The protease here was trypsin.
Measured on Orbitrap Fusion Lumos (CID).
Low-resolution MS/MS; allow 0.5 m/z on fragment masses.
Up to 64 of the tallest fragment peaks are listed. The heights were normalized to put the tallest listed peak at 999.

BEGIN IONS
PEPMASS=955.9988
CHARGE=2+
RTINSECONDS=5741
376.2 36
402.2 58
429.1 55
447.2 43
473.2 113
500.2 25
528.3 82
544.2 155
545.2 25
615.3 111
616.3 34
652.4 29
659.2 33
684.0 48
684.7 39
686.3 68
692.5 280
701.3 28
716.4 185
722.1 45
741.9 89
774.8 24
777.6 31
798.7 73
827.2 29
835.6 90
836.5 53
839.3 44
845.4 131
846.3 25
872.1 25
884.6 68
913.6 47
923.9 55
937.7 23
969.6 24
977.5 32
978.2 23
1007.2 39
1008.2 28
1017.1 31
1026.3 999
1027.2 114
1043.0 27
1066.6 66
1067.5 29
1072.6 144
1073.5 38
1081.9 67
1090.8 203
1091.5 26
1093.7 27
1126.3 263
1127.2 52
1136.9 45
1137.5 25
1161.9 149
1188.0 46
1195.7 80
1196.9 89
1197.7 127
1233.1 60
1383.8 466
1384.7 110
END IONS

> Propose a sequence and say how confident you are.
VDVDVPDVNIEGPDAK(tmt)
How sure: 99%
Next best: nothing close

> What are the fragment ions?
y1 376.2, b4 429.1, y2 447.2, b5 528.3, y11^2+ 692.5, y5 716.4, y12^2+ 741.9, b8 839.3, y6 845.4, y6 isotope 846.3, b10 1066.6, b10 isotope 1067.5, y8 1072.6, y8 isotope 1073.5, b11 1195.7, y11 1383.8, y11 isotope 1384.7

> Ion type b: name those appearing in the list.
b4, b5, b8, b10 and b11.

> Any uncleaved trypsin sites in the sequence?
Count: 0.